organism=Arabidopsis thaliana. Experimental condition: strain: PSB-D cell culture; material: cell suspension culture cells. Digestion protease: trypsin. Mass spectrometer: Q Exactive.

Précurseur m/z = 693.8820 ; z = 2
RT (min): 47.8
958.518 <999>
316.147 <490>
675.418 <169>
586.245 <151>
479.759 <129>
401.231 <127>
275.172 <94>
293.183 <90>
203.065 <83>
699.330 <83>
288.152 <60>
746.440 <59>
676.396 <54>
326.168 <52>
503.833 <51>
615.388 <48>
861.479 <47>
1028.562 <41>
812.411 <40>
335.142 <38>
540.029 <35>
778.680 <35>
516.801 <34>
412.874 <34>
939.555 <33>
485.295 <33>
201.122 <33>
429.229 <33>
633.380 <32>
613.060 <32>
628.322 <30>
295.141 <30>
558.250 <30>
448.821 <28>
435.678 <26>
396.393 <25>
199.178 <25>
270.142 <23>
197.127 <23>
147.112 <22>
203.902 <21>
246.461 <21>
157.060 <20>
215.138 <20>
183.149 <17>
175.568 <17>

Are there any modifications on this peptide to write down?
No, none to report.

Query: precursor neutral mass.
That works out to 1385.749 Da: (m/z − 1.00728) × 2.

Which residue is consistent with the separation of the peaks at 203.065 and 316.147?
The residue matching the gap of 113.082 is leucine or isoleucine (L/I), residue mass 113.084.

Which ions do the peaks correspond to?
y1 (147.112); b2 (203.065); a3 (288.152); b3 (316.147); int LPD (326.168); b4 (429.229); y8++ (479.759); y4-NH3 (485.295); int PDLME (586.245); int PDLMEI (699.330); y6 (746.440); y8 (958.518)

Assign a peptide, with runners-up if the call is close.
SDLLPDLMEILK
How sure: firm, 98%
Not ruled out: none found

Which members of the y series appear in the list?
y1, y6 and y8.

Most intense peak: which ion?
The ion y8 gives the peak at m/z 958.518; it corresponds to the last 8 residues (PDLMEILK), charge 1+.

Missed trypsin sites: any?
Count: 0.

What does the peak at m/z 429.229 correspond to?
The m/z 429.229 peak is b4, meaning the first 4 residues (SDLL), charge 1+.